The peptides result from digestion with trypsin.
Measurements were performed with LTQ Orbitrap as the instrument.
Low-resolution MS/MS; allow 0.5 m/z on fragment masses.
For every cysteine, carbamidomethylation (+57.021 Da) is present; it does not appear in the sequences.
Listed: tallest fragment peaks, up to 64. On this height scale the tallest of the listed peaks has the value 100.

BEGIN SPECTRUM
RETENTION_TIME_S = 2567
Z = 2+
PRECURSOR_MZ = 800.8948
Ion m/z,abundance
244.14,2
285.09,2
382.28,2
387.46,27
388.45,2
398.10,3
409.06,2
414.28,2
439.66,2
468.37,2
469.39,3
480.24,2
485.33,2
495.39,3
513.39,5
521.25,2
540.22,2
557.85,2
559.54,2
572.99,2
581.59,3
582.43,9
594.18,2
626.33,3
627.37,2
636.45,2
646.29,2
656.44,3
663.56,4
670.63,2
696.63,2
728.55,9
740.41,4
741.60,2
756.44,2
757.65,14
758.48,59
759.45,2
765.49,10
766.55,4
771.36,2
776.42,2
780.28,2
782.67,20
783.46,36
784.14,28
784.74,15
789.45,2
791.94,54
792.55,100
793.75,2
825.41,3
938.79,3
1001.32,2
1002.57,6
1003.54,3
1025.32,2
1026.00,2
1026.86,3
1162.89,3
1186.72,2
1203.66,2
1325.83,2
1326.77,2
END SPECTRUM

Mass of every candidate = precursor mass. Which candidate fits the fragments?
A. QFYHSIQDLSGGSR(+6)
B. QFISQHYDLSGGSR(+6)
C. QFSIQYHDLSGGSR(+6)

Choice A, QFYHSIQDLSGGSR(+6).

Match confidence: almost certain
Annotation: {"469.39": "y5", "582.43": "y6", "938.79": "y9", "1162.89": "y11", "663.56": "b5", "559.54": "b4-NH3", "758.48": "b6-H2O", "1002.57": "b8-NH3", "791.94": "p-H2O²⁺", "1003.54": "b8-NH3 iso1"}